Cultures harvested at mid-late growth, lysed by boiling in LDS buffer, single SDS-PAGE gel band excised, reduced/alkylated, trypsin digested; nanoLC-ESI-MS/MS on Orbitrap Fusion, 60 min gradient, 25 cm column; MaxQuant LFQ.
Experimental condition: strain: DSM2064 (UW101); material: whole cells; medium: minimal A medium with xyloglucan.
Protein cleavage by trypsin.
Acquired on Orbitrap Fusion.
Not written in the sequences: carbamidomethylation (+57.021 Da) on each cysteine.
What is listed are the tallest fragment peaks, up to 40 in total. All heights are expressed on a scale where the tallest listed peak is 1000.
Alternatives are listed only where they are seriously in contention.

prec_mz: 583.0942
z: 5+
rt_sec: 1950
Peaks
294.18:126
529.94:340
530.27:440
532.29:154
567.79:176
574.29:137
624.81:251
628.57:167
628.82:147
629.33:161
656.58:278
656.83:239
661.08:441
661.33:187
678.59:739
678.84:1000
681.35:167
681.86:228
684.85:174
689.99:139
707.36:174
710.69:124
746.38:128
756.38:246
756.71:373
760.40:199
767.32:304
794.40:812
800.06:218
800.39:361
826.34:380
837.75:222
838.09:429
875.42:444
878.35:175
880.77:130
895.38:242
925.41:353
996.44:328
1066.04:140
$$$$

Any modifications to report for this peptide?
Modifications to report: none.

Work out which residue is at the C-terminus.
K = lysine.

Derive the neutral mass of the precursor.
2910.435 Da, the result of (m/z minus 1.00728) times 5.

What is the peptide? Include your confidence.
SLAELMHEDVAKPEITGSKDDLTHFK
Posterior probability: 99%
Alternative assignments: n/a

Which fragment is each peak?
y2	294.18
y14 3+	529.94
y14 3+ M+1	530.27
y4	532.29
y10 2+	574.29
y11 2+	624.81
y12 2+	681.35
y12 2+ M+1	681.86
y19 3+	710.69
y6	760.40
y14 2+	794.40
y21 3+	800.06
y21 3+ M+1	800.39
y22 3+	837.75
y22 3+ M+1	838.09
y7	875.42
y23 3+	880.77

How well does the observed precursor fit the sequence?
The theoretical m/z is 583.0959, which gives an error of -3.0 ppm.

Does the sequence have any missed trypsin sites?
The chain stayed uncut after K19, which makes 1.

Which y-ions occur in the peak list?
y2, y4, y6, y7, y10, y11, y12, y14, y19, y21, y22 and y23.

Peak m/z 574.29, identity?
The annotation at m/z 574.29 is y10 2+, which stands for the last 10 residues (GSKDDLTHFK), charge 2+.